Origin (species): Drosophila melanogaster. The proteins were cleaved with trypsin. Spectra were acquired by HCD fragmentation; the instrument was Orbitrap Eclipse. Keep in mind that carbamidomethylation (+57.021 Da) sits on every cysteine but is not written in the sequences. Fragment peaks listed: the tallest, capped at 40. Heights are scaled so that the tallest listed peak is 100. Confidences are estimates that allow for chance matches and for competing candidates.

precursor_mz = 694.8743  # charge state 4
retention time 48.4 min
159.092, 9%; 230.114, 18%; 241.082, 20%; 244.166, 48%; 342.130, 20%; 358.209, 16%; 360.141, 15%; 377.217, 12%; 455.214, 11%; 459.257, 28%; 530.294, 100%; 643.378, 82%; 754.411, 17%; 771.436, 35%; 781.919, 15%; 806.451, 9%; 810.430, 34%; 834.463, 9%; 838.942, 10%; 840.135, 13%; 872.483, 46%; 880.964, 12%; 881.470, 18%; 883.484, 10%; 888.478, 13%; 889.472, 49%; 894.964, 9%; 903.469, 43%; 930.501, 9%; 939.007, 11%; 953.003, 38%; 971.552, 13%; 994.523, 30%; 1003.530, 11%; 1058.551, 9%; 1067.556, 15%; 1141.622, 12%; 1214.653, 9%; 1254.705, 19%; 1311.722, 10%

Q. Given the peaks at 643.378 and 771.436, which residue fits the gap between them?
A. The residue mass of glutamine (Q) is 128.059, which matches the gap of 128.058.

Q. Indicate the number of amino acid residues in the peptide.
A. The peptide is 25 residues long.

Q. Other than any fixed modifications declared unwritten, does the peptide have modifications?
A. Yes (acetylation on the N-terminus).

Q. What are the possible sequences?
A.
#1 [+42.0106]-SETLQLRGTLIGHNGWVTQIATNPK (confidence 0.99)

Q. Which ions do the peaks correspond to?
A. 244.166 = y2+ +PK, 358.209 = y3+ +N, 459.257 = y4+ +T, 530.294 = y5+ +A, 643.378 = y6+ +I, 771.436 = y7+ +Q, 872.483 = y8+ +T, 971.552 = y9+ +V, 1214.653 = y11+ +GW, 806.451 = y22+++, 840.135 = y23+++ +T, 360.141 = b3+ +[+42.0106]-SET, 1141.622 = b10+, 1254.705 = b11+ +I, 1311.722 = b12+ +G, 781.919 = b14++ +HN, 810.430 = b15++ +G, 903.469 = b16++ +W, 953.003 = b17++ +V, 1003.530 = b18++ +T, 1067.556 = b19++ +Q, 754.411 = y7-NH3+, 377.217 = y7-H2O++, 241.082 = b2-H2O+, 342.130 = b3-H2O+, 455.214 = b4-H2O+, 894.964 = b16-NH3++, 994.523 = b18-H2O++, 1058.551 = b19-H2O++, 230.114 = int. TQ, 159.092 = imm(W)

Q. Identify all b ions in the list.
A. b3, b10, b11, b12, b14, b15, b16, b17, b18 and b19.